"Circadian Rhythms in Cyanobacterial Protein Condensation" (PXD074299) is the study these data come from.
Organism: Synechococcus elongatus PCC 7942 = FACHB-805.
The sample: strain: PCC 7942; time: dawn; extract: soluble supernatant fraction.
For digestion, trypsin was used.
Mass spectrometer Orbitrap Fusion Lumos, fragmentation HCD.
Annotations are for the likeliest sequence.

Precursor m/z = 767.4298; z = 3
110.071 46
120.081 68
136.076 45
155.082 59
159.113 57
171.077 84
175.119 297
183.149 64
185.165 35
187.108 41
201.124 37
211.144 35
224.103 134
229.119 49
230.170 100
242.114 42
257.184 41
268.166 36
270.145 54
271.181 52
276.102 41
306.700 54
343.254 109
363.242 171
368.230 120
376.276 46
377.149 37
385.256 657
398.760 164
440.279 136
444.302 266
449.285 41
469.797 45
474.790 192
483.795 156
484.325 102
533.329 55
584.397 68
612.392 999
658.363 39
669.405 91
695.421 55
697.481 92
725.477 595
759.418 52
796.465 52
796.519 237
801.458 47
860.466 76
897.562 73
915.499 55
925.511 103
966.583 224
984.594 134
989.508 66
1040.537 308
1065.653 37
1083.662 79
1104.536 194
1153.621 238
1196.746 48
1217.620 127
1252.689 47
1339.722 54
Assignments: 612.392 is b4 | 385.256 is y3 | 725.477 is b5 | 1040.537 is y9-CH4SO | 175.119 is y1 | 444.302 is b2 | 1153.621 is y10-CH4SO | 796.519 is b6 | 966.583 is b8-H2O | 1104.536 is y9 | 984.594 is b8 | 1217.620 is y10 | 368.230 is y3-NH3 | 343.254 is b1 | 925.511 is y8-CH4SO | 484.325 is y4 | 230.170 is cleaved tag | 697.481 is a5 | 1083.662 is b9 | 860.466 is y7 | 897.562 is b7 | 584.397 is a4 | 989.508 is y8 | 183.149 is internal PL-CO | 159.113 is internal SV-CO | 695.421 is y6-CH4SO | 270.145 is internal TPA | 1339.722 is y12-CH4SO | 796.465 is y7-CH4SO | 759.418 is y6 | 229.119 is internal ID | 1196.746 is b10 | 1252.689 is y11-CH4SO | 187.108 is internal SV | 276.102 is internal M[Oxidation]Q | 201.124 is internal ID-CO | 1065.653 is b9-H2O | 377.149 is internal TM[Oxidation]Q | 211.144 is internal PL
Leading candidate: [TMT6plex]-LTPAIATSVIDETM[Oxidation]QVPLR
Estimated confidence: fairly high
Close rivals: -
Calculated mass: 2299.2660 Da | Mass error: +0.7 ppm | Bonds covered: 15 of 18 | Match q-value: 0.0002 | Precursor neutral mass: 2299.268 Da